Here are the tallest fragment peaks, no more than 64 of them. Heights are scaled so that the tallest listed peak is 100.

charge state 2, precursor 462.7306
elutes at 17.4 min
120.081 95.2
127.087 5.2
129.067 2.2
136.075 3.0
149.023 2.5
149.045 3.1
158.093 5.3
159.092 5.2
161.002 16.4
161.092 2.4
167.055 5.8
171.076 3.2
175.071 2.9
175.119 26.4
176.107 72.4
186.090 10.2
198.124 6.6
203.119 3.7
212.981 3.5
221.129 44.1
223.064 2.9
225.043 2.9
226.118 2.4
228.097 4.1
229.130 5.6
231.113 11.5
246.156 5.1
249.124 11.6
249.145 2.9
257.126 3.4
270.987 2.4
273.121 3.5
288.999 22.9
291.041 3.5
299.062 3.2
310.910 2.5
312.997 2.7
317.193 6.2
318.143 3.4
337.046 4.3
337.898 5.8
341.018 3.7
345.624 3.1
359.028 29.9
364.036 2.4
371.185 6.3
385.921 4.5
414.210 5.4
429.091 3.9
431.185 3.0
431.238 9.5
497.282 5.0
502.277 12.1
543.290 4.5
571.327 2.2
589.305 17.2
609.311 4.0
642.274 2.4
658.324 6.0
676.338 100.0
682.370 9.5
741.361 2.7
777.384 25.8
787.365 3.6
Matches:
* FTSSANAAR | 99%
Modified residues: none | Theoretical neutral mass: 923.4461 Da | Precursor error: +0.6 ppm | Matched intensity: 57% | Bond coverage: 8 of 8
Explained peaks: y7+ = 676.338 | immonium F = 120.081 | a2+ = 221.129 | y1+ = 175.119 | y8+ = 777.384 | y6+ = 589.305 | y5+ = 502.277 | b2+ = 249.124 | b2-H2O+ = 231.113 | y4+ = 431.238 | y3+ = 317.193 | y7-H2O+ = 658.324 | y2-NH3+ = 229.130 | y4-NH3+ = 414.210 | y1-NH3+ = 158.093 | y2+ = 246.156 | int. SAN = 273.121 | int. ANA = 257.126 | b3-H2O+ = 318.143 | int. SS = 175.071

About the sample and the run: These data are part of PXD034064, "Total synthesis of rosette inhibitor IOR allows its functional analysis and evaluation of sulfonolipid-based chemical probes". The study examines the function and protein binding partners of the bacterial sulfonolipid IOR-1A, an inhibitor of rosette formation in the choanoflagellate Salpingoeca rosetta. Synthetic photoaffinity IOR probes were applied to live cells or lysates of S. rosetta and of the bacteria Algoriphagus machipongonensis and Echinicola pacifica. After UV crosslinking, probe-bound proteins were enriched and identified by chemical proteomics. Proteolytic enzyme: trypsin.